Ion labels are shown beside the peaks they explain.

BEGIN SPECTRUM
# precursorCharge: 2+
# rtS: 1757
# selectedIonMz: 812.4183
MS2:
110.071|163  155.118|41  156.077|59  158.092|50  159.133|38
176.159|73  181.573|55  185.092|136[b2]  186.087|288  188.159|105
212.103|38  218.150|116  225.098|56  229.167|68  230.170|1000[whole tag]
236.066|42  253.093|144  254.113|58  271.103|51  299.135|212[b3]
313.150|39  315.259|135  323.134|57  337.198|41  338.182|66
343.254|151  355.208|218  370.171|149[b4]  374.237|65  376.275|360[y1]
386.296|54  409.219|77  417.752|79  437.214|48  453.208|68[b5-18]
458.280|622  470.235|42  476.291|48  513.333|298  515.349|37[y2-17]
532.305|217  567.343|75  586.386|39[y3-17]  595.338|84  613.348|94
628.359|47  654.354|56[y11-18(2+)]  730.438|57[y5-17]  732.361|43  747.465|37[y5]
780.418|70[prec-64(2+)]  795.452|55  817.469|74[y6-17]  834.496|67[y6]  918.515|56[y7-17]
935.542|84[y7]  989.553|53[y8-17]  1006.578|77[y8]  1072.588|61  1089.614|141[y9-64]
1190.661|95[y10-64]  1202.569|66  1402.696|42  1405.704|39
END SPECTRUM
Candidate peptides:
* [Acetyl]-AANATM[Oxidation]ATSGSARK[TMT6plex] | 99%
Modifications: acetylation on the N-terminus, oxidation on M6 and a TMT 6/10/11-plex tag on K14; Formula: C62[13C]4H115N20[15N]O24S; Calculated mass: 1622.8249 Da; Share of listed intensity explained: 40%; Protein: Eukaryotic initiation factor 4A-III (Eif4a3, Q91VC3); Species: Mus musculus

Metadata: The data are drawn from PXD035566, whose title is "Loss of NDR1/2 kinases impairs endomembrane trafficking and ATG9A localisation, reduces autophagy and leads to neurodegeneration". organism=Mus musculus. Recorded for this sample: strain: C57BL/6J background; material: hippocampus; time: postnatal day 20; extract: total proteome (phospho-enrichment flow-through), high-pH reversed-phase fraction; tmt mix: 5 control and 5 Ndr1/2 double knockout hippocampi; fraction: high-pH fraction 4. Protease for the digest: trypsin. Instrument and fragmentation method: Orbitrap Eclipse, HCD.